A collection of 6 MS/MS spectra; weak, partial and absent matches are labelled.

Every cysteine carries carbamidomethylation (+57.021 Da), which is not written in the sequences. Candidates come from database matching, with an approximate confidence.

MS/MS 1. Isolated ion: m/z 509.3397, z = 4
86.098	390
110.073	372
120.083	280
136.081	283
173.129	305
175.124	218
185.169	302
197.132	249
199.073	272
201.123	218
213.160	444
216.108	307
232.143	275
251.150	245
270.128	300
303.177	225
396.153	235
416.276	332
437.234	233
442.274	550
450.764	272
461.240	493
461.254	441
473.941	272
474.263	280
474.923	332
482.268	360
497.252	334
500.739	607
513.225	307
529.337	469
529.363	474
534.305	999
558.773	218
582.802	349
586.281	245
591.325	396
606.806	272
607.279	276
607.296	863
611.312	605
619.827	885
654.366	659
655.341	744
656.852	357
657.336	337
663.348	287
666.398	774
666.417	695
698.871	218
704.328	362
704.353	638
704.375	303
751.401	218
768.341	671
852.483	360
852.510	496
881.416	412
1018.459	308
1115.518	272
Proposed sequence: no peptide assigned

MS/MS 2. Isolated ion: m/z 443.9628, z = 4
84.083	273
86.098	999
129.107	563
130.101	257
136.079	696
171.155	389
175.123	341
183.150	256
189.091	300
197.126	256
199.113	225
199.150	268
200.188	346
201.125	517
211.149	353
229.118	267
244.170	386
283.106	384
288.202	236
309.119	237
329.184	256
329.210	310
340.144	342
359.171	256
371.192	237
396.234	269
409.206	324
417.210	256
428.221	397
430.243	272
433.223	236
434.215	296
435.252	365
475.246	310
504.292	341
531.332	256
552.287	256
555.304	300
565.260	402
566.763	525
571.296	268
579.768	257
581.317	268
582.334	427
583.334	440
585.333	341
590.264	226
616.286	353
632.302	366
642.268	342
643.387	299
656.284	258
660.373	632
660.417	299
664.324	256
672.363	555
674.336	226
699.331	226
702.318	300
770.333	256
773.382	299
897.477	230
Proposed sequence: no peptide assigned

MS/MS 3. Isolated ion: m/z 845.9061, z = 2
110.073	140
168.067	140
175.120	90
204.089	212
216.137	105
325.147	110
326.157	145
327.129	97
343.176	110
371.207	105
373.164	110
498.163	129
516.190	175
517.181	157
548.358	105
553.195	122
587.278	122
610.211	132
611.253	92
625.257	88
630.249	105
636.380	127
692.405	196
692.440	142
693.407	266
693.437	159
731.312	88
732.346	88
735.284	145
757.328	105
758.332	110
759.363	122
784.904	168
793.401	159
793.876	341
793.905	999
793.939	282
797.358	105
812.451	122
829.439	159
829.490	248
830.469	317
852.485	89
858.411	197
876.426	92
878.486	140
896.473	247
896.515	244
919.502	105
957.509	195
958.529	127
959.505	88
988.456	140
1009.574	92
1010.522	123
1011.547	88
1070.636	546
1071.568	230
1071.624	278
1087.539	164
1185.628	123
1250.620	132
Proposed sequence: not identified

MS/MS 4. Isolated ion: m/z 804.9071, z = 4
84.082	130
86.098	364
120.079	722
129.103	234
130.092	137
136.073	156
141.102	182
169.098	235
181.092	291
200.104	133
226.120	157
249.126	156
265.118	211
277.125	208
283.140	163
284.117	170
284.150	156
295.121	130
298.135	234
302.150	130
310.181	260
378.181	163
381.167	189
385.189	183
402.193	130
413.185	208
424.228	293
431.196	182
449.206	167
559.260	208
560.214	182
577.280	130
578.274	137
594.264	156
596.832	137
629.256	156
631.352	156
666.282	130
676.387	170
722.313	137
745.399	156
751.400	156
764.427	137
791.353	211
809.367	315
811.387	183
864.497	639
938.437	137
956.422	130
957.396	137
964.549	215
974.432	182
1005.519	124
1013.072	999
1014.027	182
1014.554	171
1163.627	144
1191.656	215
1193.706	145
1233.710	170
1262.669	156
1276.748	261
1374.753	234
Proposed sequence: no peptide assigned

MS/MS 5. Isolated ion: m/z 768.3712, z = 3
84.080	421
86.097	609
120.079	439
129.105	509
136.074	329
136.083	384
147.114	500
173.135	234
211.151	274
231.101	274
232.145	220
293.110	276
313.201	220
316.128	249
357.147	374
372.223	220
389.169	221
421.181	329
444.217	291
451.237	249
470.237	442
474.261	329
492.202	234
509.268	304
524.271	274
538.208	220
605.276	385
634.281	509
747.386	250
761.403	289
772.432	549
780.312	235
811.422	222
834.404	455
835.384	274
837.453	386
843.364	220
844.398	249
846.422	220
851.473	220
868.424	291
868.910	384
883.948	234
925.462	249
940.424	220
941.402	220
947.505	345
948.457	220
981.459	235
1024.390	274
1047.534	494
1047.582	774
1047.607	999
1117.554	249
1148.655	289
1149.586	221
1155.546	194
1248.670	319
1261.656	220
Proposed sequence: no confident match

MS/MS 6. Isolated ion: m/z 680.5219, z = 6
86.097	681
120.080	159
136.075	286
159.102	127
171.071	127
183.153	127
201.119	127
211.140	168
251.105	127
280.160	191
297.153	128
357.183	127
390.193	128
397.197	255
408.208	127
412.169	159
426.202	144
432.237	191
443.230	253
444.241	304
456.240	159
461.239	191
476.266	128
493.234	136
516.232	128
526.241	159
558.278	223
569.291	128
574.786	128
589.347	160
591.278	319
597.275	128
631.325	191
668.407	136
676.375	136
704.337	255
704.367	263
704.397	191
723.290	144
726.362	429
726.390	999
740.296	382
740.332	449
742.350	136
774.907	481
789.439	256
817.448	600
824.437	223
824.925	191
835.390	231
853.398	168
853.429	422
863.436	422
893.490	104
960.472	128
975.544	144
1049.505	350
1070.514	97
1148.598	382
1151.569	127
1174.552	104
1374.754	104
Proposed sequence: DKAEFILPNGQEVDLPISYLTSVSSLIVWHPANPAEK
How sure: fairly confident
Error: -5.4 ppm | Matched intensity: 45%
Ions assigned: 444.241 (y4) | 558.278 (y5) | 726.390 (y7) | 863.436 (y8) | 1049.505 (y9) | 1148.598 (y10) | 574.786 (y10^2) | 1374.754 (y12) | 774.907 (y14^2) | 824.437 (y15^2) | 591.278 (b5) | 704.367 (b6) | 817.448 (b7) | 297.153 (b3-H2O) | 426.202 (b4-H2O) | 461.239 (internal-AEFI) | 86.097 (immonium L/I) | 120.080 (immonium F) | 136.075 (immonium Y)

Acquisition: Organism of origin: Homo sapiens. Deep one-shot shotgun proteome profiling of an adult human dermal fibroblast cell line using a two-meter monolithic silica C18 capillary column without prefractionation. Triplicate measurements were merged to build a customised protein database for a project on iPS cells. The protease here was trypsin. The measurements were made on TripleTOF 5600.